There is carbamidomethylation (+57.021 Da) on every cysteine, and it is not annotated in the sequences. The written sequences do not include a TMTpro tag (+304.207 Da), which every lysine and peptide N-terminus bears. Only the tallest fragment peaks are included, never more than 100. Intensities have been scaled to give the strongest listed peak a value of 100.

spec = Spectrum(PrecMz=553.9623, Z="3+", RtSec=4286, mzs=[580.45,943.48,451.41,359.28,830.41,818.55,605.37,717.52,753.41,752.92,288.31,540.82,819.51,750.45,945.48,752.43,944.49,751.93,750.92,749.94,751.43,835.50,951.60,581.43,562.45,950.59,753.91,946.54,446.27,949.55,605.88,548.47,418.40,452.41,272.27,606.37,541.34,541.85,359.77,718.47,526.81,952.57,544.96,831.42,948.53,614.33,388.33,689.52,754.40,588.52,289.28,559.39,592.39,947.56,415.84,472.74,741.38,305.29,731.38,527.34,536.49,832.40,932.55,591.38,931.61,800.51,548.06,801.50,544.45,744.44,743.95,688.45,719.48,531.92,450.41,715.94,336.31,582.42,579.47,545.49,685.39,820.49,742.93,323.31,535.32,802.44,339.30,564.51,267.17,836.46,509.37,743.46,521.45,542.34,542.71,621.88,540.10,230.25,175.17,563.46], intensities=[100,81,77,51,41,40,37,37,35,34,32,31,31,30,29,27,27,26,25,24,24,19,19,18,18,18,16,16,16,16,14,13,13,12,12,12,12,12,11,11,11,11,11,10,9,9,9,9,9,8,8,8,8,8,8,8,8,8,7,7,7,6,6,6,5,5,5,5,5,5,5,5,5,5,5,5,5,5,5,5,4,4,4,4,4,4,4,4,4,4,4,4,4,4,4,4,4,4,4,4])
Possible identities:
#1 M[Oxidation]QHLIAREAEAA (prob. 80%)
#2 none of these (prob. 20%)
Neutral mass: 1658.865 Da
Peaks accounted for: 540.82 (y10++) | 750.45 (b10++) | 359.28 (y7++ or b3++) | 415.84 (y8++ or b4++) | 717.52 (y7 or b3) | 830.41 (y8 or b4) | 943.48 (y9 or b5)

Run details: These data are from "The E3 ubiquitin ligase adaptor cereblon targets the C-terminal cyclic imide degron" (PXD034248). Species sampled: Homo sapiens. For digestion, trypsin was used. The method of fragmentation was CID. Low-resolution MS/MS; allow 0.5 m/z on fragment masses.